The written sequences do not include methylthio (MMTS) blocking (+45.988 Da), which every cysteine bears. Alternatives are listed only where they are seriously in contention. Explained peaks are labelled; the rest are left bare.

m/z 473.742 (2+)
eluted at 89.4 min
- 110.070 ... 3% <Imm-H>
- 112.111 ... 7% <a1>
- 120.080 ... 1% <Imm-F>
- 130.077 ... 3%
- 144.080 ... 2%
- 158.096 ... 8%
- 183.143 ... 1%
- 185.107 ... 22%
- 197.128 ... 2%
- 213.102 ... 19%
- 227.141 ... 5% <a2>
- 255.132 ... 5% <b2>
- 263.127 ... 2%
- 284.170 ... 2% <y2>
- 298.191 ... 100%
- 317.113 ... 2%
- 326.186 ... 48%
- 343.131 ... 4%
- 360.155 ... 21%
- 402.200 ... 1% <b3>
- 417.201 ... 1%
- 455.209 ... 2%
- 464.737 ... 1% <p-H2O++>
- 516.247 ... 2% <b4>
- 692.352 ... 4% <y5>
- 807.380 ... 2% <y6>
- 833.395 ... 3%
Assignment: (+26.02)-IDFNFHK
Confidence: very weak, 35%
Close rivals: another sequence or form [moderate, 65%]
Observed mass: 945.469 Da

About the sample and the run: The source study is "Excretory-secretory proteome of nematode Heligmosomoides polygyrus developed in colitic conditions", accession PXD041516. Sampled organism(s): Heligmosomoides polygyrus bakeri. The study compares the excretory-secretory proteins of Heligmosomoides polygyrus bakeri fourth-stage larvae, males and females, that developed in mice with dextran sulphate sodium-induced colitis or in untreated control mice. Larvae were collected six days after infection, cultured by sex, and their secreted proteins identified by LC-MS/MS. Recorded for this sample: material: excretory-secretory products; time: L4 stage (6 days post infection). The peptides come from proteins digested with trypsin. The instrument in this experiment was LTQ Orbitrap Elite.